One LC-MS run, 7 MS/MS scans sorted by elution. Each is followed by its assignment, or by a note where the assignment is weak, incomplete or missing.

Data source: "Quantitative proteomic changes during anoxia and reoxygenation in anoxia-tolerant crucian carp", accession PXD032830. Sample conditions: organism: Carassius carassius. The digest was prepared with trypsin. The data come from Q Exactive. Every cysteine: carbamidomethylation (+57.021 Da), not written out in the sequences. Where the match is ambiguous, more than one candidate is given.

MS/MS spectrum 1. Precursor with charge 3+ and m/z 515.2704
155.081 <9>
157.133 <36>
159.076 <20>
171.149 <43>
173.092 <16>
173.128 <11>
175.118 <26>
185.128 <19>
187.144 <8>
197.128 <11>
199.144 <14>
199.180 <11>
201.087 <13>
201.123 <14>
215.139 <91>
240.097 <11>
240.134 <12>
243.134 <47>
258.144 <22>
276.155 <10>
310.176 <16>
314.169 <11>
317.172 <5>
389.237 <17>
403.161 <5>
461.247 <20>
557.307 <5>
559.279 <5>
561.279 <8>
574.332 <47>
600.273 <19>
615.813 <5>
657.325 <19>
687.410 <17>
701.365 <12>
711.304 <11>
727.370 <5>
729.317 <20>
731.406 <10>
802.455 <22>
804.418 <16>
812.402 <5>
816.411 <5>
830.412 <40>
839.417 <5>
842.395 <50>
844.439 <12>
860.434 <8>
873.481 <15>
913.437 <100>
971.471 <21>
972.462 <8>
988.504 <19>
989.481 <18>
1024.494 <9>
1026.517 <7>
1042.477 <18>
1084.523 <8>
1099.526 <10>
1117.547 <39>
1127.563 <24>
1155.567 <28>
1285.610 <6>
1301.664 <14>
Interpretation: LEALEQERADLEK
ID confidence: 98%
PTMs: none | Calculated mass: 1542.7890 Da | Share of listed intensity explained: 31% | Observed mass: 1542.789 Da
Identified fragments: 276.155 -> y2 +EK | 389.237 -> y3 +L | 731.406 -> y6 +RAD | 860.434 -> y7 +E | 988.504 -> y8 +Q | 1117.547 -> y9 +E | 559.279 -> y9^2 | 615.813 -> y10^2 +L | 1301.664 -> y11 +A | 243.134 -> b2 +LE | 314.169 -> b3 +A | 1155.567 -> b10 | 258.144 -> y2-H2O | 971.471 -> y8-NH3 | 1099.526 -> y9-H2O | 215.139 -> a2 | 1127.563 -> a10

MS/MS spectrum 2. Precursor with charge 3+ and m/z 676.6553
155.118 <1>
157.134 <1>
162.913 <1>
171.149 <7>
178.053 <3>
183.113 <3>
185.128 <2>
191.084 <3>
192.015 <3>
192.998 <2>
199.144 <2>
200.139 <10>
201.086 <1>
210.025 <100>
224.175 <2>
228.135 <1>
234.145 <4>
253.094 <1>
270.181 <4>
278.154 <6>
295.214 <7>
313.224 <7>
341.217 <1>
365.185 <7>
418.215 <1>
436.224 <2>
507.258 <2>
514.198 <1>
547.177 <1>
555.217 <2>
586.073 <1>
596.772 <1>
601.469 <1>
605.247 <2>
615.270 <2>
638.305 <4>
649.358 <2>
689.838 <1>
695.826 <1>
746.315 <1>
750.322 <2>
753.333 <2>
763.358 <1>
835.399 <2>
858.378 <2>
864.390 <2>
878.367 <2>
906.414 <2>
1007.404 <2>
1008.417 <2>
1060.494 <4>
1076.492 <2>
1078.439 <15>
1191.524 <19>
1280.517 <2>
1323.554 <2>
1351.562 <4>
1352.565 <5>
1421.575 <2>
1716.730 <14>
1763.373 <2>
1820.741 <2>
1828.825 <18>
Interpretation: AKLAEQAERYDDMAASMK
ID confidence: 90%
PTMs: none | Calculated mass: 2026.9452 Da | Share of listed intensity explained: 24% | Observed mass: 2026.944 Da
Identified fragments: 278.154 -> y2 +MK | 365.185 -> y3 +S | 436.224 -> y4 +A | 507.258 -> y5 +A | 638.305 -> y6 +M | 753.333 -> y7 +D | 858.378 -> y15^2 | 1828.825 -> y16 +L | 200.139 -> b2 +AK | 313.224 -> b3 +L | 695.826 -> b12^2 | 418.215 -> y4-H2O | 906.414 -> y16-NH3^2 | 183.113 -> b2-NH3 | 295.214 -> b3-H2O

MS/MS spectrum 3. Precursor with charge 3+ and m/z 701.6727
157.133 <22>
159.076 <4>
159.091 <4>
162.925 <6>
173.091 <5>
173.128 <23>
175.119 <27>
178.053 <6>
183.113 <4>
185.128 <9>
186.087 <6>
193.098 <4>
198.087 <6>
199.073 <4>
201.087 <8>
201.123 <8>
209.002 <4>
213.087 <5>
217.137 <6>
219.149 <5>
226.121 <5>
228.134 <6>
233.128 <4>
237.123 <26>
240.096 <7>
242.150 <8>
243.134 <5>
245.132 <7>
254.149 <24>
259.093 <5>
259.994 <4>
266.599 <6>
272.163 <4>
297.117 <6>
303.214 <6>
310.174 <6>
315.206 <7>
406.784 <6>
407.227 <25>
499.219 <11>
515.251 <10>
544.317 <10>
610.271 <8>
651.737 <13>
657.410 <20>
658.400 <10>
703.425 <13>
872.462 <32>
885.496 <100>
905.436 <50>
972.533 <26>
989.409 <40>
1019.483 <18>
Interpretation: KATEDEGEEAASPMLQIQR
ID confidence: 90%
PTMs: none | Calculated mass: 2101.9950 Da | Share of listed intensity explained: 33% | Observed mass: 2101.996 Da
Identified fragments: 175.119 -> y1 +R | 544.317 -> y4 +QIQ | 657.410 -> y5 +L | 885.496 -> y7 +PM | 972.533 -> y8 +S | 989.409 -> b9 | 183.113 -> b2-NH3
Likely interfering peptide: AISINPDSAQPYK, charge 2, m/z 702.36; its peaks: 185.128 -> b2 | 272.163 -> b3 | 310.174 -> y2 | 407.227 -> y3 | 905.436 -> y8 | 1019.483 -> y9

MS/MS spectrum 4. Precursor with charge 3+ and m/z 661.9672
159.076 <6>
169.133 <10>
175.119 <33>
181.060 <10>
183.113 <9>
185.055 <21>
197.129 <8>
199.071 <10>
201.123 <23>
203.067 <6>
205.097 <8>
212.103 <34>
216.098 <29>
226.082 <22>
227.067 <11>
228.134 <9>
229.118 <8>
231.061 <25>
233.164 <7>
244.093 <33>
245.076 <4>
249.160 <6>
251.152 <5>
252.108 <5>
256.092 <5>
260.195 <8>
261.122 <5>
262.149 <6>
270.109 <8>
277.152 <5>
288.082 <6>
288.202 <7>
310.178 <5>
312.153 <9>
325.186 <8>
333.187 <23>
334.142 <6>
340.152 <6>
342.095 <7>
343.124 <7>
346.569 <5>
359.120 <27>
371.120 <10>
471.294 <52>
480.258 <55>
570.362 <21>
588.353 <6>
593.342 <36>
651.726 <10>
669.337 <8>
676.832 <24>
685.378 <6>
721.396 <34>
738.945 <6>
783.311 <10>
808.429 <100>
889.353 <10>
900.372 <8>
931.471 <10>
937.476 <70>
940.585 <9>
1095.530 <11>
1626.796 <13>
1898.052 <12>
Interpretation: NEDICPSTHNMDVPNIK
ID confidence: 90%
PTMs: only the fixed ones | Calculated mass: 1982.8826 Da | Share of listed intensity explained: 25% | Observed mass: 1982.880 Da
Identified fragments: 260.195 -> y2 +IK | 471.294 -> y4 +PN | 570.362 -> y5 +V | 685.378 -> y6 +D | 676.832 -> y12^2 | 244.093 -> b2 +NE | 359.120 -> b3 +D | 226.082 -> b2-H2O | 227.067 -> b2-NH3 | 342.095 -> b3-NH3 | 216.098 -> a2 | 312.153 -> int(DVP) | 325.186 -> int(PNI)

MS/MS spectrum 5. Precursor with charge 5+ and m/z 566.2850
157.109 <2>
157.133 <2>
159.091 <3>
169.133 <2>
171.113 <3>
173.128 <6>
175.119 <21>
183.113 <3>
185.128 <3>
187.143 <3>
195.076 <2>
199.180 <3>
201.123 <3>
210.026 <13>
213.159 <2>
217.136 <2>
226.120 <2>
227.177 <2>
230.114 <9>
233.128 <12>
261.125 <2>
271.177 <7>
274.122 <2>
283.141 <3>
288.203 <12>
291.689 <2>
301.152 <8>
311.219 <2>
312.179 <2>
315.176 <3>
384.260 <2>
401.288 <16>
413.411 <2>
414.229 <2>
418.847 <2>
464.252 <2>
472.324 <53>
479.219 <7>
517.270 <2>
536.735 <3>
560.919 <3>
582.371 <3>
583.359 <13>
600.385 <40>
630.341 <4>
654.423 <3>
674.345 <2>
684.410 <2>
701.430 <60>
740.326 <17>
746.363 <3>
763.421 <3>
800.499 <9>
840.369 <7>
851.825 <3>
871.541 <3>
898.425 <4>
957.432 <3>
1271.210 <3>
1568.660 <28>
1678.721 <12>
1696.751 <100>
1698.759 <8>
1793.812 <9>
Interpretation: KGYFEDRRPSANCDPYAVTQALIR
ID confidence: 90%
PTMs: only the fixed ones | Calculated mass: 2826.3871 Da | Share of listed intensity explained: 75% | Observed mass: 2826.389 Da
Identified fragments: 175.119 -> y1 +R | 288.203 -> y2 +I | 401.288 -> y3 +L | 472.324 -> y4 +A | 600.385 -> y5 +Q | 701.430 -> y6 +T | 800.499 -> y7 +V | 871.541 -> y8 +A | 740.326 -> b6 | 1696.751 -> b14 | 1793.812 -> b15 +P | 157.109 -> y1-H2O | 271.177 -> y2-NH3 | 384.260 -> y3-NH3 | 583.359 -> y5-NH3 | 684.410 -> y6-NH3 | 840.369 -> b14-NH3^2 | 157.133 -> int(AL-CO) | 171.113 -> int(AV) | 173.128 -> int(VT-CO) | 183.113 -> int(VT-H2O) | 185.128 -> int(AL) | 199.180 -> int(LI-CO) | 201.123 -> int(VT) | 227.177 -> int(LI) | 230.114 -> int(TQ) | 233.128 -> int(PY-CO) | 261.125 -> int(PY) | 283.141 -> int(TQA-H2O) | 301.152 -> int(TQA)

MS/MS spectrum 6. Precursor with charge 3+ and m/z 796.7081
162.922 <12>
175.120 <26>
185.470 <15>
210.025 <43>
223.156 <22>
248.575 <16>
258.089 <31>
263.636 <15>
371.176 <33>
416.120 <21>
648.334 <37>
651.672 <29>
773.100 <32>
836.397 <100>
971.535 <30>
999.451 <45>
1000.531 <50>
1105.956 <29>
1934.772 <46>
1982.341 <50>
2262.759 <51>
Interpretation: LPCIFICENNKYGMGTSVER
ID confidence: 90%
PTMs: only the fixed ones | Calculated mass: 2387.1072 Da | Share of listed intensity explained: 33% | Observed mass: 2387.102 Da
Identified fragments: 175.120 -> y1 +R | 648.334 -> y6 | 836.397 -> y8 +GM | 999.451 -> y9 +Y | 371.176 -> b3 +LPC

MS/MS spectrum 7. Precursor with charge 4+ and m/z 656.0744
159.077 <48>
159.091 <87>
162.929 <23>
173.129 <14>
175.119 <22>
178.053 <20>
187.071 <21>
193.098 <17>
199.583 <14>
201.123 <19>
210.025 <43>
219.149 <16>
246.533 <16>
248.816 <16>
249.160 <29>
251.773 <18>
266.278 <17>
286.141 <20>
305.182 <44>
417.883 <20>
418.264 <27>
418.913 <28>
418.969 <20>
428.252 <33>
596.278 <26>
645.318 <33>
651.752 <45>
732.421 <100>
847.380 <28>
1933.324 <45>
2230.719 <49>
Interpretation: DAVTEVHWHDVAGWTGQGGSLLGTK
ID confidence: 60%
Not ruled out: anything else - 40%
Observed mass: 2620.268 Da
Identified fragments: 305.182 -> y3 +GTK | 418.264 -> y4 +L | 732.421 -> y8 | 187.071 -> b2 +DA | 286.141 -> b3 +V | 201.123 -> y4-NH3^2 | 159.077 -> a2 | 159.091 -> W immonium